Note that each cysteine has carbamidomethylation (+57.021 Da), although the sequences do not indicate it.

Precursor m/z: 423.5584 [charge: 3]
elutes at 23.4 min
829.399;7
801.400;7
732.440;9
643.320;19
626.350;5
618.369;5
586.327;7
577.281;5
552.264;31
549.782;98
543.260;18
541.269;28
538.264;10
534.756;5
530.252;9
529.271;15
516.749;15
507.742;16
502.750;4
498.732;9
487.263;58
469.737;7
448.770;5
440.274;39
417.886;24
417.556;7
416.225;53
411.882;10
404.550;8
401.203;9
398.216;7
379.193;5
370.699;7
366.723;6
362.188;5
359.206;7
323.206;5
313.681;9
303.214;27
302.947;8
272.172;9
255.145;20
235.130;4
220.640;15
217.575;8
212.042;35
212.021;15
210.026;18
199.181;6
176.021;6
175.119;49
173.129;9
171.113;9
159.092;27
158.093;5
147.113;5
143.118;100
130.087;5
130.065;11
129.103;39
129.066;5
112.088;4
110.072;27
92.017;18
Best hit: GISRDNWHKR, almost certain
Calculated monoisotopic mass: 1267.6534 Da
Explained intensity: 50%
Bond coverage: 7 of 9
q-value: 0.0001
Source protein: Small ribosomal subunit protein eS8 (RPS8, P62241)
Organism: Homo sapiens
Measured neutral mass: 1267.653 Da
Order not shown by the fragments: S3-D5
Assigned peaks:
829.399;7 b7
801.400;7 a7
732.440;9 ?
643.320;19 b6
626.350;5 y4
618.369;5 ?
586.327;7 ?
577.281;5 ?
552.264;31 ?
549.782;98 y8²⁺
543.260;18 ?
541.269;28 y8-NH3²⁺
538.264;10 ?
534.756;5 ?
530.252;9 ?
529.271;15 b5
516.749;15 ?
507.742;16 ?
502.750;4 ?
498.732;9 ?
487.263;58 ?
469.737;7 ?
448.770;5 ?
440.274;39 y3
417.886;24 prec-NH3³⁺
417.556;7 prec-H2O³⁺
416.225;53 ?
411.882;10 ?
404.550;8 y9³⁺
401.203;9 ?
398.216;7 ?
379.193;5 ?
370.699;7 y5²⁺
366.723;6 ?
362.188;5 y5-NH3²⁺
359.206;7 ?
323.206;5 ?
313.681;9 y4²⁺
303.214;27 y2
302.947;8 ?
272.172;9 ?
255.145;20 ?
235.130;4 ?
220.640;15 y3²⁺
217.575;8 ?
212.042;35 ?
212.021;15 ?
210.026;18 ?
199.181;6 ?
176.021;6 ?
175.119;49 y1
173.129;9 ?
171.113;9 b2
159.092;27 imm(W)
158.093;5 y1-NH3
147.113;5 ?
143.118;100 a2
130.087;5 ?
130.065;11 ?
129.103;39 ?
129.066;5 ?
112.088;4 imm(R-NH3)
110.072;27 imm(H)
92.017;18 ?

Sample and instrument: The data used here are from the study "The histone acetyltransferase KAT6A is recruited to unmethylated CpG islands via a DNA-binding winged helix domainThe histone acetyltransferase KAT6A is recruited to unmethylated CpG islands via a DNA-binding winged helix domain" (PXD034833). Origin (species): Homo sapiens. Affinity purification–mass spectrometry to identify interaction partners of the histone acetyltransferase KAT6A. FLAG-HA-tagged wild-type KAT6A, a winged helix WH1 KQ-AA DNA-binding mutant and a FLAG-HA-GFP control were stably expressed in HEK293 cells and immunoprecipitated, in biological triplicates. Recorded for this sample: strain: HEK293; material: cells; extract: FLAG immunoprecipitation. The enzyme used for digestion was trypsin. Instrument: Q Exactive HF; fragmentation: HCD.